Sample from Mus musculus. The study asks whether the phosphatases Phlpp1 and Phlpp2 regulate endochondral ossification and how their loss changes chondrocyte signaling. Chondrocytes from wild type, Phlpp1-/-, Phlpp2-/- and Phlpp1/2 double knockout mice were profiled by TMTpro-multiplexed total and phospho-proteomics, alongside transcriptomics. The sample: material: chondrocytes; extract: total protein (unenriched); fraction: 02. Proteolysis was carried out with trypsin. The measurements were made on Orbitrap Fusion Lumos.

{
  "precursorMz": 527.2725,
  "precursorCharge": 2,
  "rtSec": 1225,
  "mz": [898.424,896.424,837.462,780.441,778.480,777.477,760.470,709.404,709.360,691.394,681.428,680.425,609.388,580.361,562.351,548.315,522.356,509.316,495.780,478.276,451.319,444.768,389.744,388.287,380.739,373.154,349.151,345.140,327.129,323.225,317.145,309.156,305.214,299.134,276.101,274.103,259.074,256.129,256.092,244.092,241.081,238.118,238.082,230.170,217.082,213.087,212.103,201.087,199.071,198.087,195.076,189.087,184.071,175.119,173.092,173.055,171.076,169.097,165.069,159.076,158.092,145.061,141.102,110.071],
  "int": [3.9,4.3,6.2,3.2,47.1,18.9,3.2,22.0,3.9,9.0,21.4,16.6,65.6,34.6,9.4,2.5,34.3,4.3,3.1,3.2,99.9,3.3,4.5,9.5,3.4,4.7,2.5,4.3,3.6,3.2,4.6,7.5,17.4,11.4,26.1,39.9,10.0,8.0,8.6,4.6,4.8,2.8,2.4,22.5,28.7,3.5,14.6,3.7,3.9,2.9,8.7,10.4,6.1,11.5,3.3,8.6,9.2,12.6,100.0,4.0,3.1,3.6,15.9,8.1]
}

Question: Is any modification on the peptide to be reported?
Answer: Yes, record a TMTpro tag on K7.

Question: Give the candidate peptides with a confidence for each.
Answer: TDGAEEK(tmtpro), near certain

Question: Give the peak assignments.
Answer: y1 = 451.319 | y2 = 580.361 | y3 = 709.404 | y4 = 780.441 | y5 = 837.462 | b2 = 217.082 | b3 = 274.103 | b4 = 345.140 | y2-H2O = 562.351 | y3-H2O = 691.394 | b2-H2O = 199.071 | b3-H2O = 256.092 | b4-H2O = 327.129 | a2 = 189.087 | a4 = 317.145 | internal DGA = 244.092 | intact tag = 305.214